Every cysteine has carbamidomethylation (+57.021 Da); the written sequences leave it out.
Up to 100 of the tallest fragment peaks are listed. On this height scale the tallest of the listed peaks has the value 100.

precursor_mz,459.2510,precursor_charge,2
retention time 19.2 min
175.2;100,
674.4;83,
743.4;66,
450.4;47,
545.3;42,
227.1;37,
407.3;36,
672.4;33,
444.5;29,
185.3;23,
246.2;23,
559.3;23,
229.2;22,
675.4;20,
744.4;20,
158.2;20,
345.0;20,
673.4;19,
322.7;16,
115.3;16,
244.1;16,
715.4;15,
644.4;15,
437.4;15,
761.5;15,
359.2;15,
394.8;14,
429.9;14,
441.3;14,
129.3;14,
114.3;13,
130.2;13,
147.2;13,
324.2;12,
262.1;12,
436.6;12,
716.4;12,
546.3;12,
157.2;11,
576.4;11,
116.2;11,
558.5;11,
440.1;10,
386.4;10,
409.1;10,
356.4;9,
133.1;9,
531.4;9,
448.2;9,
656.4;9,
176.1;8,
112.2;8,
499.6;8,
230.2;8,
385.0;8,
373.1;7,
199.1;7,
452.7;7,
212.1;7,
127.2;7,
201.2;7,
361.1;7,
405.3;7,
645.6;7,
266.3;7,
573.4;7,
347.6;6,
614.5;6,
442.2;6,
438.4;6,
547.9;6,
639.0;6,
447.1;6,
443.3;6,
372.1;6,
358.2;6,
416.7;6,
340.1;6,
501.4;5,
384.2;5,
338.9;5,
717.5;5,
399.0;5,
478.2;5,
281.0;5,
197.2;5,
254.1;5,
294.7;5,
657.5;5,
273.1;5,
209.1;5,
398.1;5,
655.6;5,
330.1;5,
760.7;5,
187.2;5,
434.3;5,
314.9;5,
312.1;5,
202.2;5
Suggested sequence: SREWLAR [confident, 98%]
Mods: none
Formula: C40H64N14O11
Monoisotopic mass: 916.4879 Da
Neutral mass: 916.487 Da
Residues whose order the peaks leave open: S1-R2
Marked peaks: y1 at 175.2, y5 at 674.4, b6 at 743.4, precursor-H2O^2+ at 450.4, y4 at 545.3, b2-NH3 at 227.1, b5 at 672.4, y2 at 246.2, b4 at 559.3, y2-NH3 at 229.2, y5 M+1 at 675.4, b6 M+1 at 744.4, b5 M+1 at 673.4, b2 at 244.1, y3 at 359.2, y4 M+1 at 546.3

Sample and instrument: This one is from Methylorubrum extorquens PA1. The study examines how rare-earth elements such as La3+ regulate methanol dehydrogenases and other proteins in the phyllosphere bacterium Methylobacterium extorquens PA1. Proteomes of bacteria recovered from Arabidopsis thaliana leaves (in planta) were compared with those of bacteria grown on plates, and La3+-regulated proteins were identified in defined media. Sample details: strain: PA1; material: bacterial cells. The digestion used trypsin. Precursors were fragmented using HCD; instrument: Orbitrap Fusion. MS2 resolution: low (0.5 m/z tolerance).